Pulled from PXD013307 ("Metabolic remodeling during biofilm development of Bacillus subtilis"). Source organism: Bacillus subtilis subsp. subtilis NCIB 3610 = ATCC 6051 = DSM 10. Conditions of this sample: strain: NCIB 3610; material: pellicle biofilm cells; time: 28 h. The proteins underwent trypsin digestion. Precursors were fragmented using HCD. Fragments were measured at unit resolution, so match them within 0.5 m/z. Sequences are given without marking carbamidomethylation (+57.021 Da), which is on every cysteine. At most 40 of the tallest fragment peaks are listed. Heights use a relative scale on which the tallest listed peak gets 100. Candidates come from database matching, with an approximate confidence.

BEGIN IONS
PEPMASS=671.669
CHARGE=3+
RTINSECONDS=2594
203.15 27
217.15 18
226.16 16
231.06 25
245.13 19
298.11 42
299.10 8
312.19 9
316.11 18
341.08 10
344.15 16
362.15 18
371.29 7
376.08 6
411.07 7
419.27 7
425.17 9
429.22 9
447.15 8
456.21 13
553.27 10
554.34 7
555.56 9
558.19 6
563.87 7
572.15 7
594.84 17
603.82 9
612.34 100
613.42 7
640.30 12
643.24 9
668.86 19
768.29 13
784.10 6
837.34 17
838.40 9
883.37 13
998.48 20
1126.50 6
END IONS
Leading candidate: TTLMVMLPQDDQSGALHR (99%)
Elemental formula: C84H141N25O28S2
Share of listed intensity explained: 56%
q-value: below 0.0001
Protein match: Prephenate dehydratase (pheA, P21203)
Species: Bacillus subtilis
Observed mass: 2011.985 Da
Fragment ions:
b(2)	203.15
b(3)-18	298.11
y(2)	312.19
b(3)	316.11
a(4)	419.27
y(3)	425.17
b(4)-18	429.22
b(4)	447.15
y(5)	553.27
y(10)(2+)	563.87
y(11)(2+)	612.34
y(6)	640.30
y(12)(2+)	668.86
y(7)	768.29
y(14)(2+)	784.10
y(8)	883.37
y(9)	998.48
y(10)	1126.50